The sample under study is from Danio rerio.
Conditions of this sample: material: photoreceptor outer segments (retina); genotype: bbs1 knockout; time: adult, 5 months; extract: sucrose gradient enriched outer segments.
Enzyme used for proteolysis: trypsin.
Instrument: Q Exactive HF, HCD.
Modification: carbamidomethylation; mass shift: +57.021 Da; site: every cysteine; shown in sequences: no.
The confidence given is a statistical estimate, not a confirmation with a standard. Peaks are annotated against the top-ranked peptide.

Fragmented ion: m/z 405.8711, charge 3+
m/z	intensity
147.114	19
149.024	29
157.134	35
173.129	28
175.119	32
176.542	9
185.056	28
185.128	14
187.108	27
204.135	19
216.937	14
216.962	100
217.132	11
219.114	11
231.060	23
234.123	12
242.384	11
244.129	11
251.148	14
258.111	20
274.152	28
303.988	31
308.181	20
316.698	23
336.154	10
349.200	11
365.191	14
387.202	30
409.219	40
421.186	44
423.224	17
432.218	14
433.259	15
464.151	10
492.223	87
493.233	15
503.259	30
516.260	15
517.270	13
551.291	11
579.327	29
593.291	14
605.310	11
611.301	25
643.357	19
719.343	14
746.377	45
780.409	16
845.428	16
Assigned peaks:
y(1) 147.114
y(2) 204.135
y(4) 421.186
y(5) 492.223
y(6) 605.310
y(7) 719.343
b(5) 611.301
y(2)-NH3 187.108
b(4)-CH4SO 433.259
b(5)-H2O 593.291
a(2) 219.114
Plausible peptides:
#1 M(+15.99)VIHNIAGCGK [99%]
Mods: oxidation on M1 | Theoretical neutral mass: 1214.5900 Da | Precursor error: +1.2 ppm | Share of listed intensity explained: 25% | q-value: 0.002 | From protein: Phosphorylase, glycogen, muscle b isoform X1 (pygmb, A0AC58FYK6) | Location: 801-811 | Protein's organism: Danio rerio | Neutral mass: 1214.591 Da